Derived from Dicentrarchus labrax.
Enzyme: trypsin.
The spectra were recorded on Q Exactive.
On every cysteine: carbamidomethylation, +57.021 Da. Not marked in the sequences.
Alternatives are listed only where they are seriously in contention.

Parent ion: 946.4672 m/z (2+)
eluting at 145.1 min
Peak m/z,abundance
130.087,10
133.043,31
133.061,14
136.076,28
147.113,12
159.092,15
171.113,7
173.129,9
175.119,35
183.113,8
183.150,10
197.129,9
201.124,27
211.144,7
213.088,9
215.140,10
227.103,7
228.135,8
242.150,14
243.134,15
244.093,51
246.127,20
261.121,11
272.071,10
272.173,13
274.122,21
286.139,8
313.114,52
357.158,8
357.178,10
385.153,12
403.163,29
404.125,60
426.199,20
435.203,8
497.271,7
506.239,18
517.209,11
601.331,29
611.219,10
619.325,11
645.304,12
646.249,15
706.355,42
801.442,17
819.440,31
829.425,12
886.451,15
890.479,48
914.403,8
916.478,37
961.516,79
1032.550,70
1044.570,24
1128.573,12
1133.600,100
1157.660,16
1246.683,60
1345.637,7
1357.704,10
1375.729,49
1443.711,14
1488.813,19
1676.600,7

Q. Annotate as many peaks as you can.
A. {"175.119": "y1", "435.203": "y3", "506.239": "y4", "619.325": "y5", "706.355": "y6", "819.440": "y7", "890.479": "y8", "961.516": "y9", "1032.550": "y10", "1133.600": "y11", "1246.683": "y12", "1375.729": "y13", "1488.813": "y14", "244.093": "b2", "404.125": "b3", "517.209": "b4", "646.249": "b5", "914.403": "b8-NH3", "173.129": "int. LS-CO", "183.113": "int. LS-H2O", "197.129": "int. LT-H2O", "201.124": "int. LS", "215.140": "int. LT", "243.134": "int. LE", "246.127": "int. CL-CO", "274.122": "int. CL", "385.153": "int. CLE-H2O", "403.163": "int. CLE", "133.043": "imm C(cam)"}

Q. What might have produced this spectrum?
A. DQCLELTAAALSLAMER
Est. probability: 99%
Competing matches: nothing close

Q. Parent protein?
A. Proteasome subunit beta (A0A8P4KCH3), residues 184 to 200 (shared; other genes: 3).

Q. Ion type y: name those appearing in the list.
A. y1, y3, y4, y5, y6, y7, y8, y9, y10, y11, y12, y13 and y14.

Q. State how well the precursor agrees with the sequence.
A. The calculated value is m/z 946.4662, and the resulting error is +1.0 ppm.